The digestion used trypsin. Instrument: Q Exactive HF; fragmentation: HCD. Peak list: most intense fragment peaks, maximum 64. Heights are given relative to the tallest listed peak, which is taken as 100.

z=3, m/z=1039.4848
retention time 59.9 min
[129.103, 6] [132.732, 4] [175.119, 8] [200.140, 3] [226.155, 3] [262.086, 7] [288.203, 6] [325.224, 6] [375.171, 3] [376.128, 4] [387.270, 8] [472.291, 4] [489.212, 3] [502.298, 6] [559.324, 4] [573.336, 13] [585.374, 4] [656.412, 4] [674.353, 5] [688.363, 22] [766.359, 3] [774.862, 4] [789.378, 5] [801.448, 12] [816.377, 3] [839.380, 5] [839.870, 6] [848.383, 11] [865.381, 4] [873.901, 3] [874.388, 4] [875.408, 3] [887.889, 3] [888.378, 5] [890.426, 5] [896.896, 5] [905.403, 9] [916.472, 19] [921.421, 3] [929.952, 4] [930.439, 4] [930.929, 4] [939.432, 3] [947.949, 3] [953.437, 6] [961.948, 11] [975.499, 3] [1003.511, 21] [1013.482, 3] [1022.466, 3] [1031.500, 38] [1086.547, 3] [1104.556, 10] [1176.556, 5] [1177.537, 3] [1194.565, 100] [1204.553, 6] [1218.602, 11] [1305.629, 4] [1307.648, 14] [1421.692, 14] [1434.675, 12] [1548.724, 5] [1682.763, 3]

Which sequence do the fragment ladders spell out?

The precursor, m/z 1039.4848 with charge state 3+, has neutral mass 3115.433 Da.

y ladder from the C-terminus, baseline water + proton = 19.018:
y1 175.119: +156.101 = R
y2 288.203: +113.084 = L/I
y3 387.270: +99.067 = V
y4 502.298: +115.028 = D
y5 573.336: +71.038 = A
y6 688.363: +115.027 = D
y7 801.448: +113.085 = L/I
y8 916.472: +115.024 = D
y9 1031.500: +115.028 = D
y10 1194.565: +163.065 = Y
y11 1307.648: +113.083 = L/I
y12 1421.692: +114.044 = N
y14 1682.763: +261.071 = maybe C(+57.02) + T, or M(+15.99) + N; order not shown
From the last y ion up to MH+: 1433.68 = a gap (residues unknown)

b ladder, read from the N-terminal end, beginning with a proton (1.007):
b2 226.155: +225.148 = maybe K + P; order not shown
b3 325.224: +99.069 = V
b4 472.291: +147.067 = F
b5 559.324: +87.033 = S
b6 674.353: +115.029 = perhaps D
b7 789.378: +115.025 = D
b8 890.426: +101.048 = T
b9 1003.511: +113.085 = L/I
b10 1104.556: +101.045 = T
b11 1218.602: +114.046 = N
b12 1305.629: +87.027 = S
b13 1434.675: +129.046 = E
b14 1548.724: +114.049 = N

Given the precursor mass, the b ion at 1548.724 and the y ion at 1421.692 break bonds that are 147.03 apart: M(+15.99)

Sequence with mass gaps: [225.148]VFS[115.029]DTLTNSENM[+15.9949]NLYDDLDADVLR. Each L may be isoleucine.

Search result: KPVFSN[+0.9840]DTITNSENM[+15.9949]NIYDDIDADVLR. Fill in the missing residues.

- KP: calculated 225.148, observed 225.148
- N[+0.9840]: calculated 115.027, observed 115.029
The peptide's calculated mass is 3115.429 Da.

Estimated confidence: 99%
Interpreted peaks:
ion	m/z
y1	175.119
y2	288.203
y3	387.270
y4	502.298
y5	573.336
y6	688.363
y7	801.448
y8	916.472
y9	1031.500
y10	1194.565
y11	1307.648
y12	1421.692
y14	1682.763
b2	226.155
b3	325.224
b4	472.291
b5	559.324
b6	674.353
b7	789.378
b8	890.426
b9	1003.511
b10	1104.556
b11	1218.602
b12	1305.629
b13	1434.675
b14	1548.724
b14^2+	774.862
b15^2+	848.383
b16^2+	905.403
b17^2+	961.948
y9-H2O	1013.482
y10-H2O	1176.556
y10-NH3	1177.537
b10-H2O	1086.547
b15-H2O^2+	839.380
b15-NH3^2+	839.870
b16-NH3^2+	896.896
b17-NH3^2+	953.437
internal NM[+15.9949]	262.086
internal M[+15.9949]NI	375.171
internal NM[+15.9949]N	376.128
internal NM[+15.9949]NI	489.212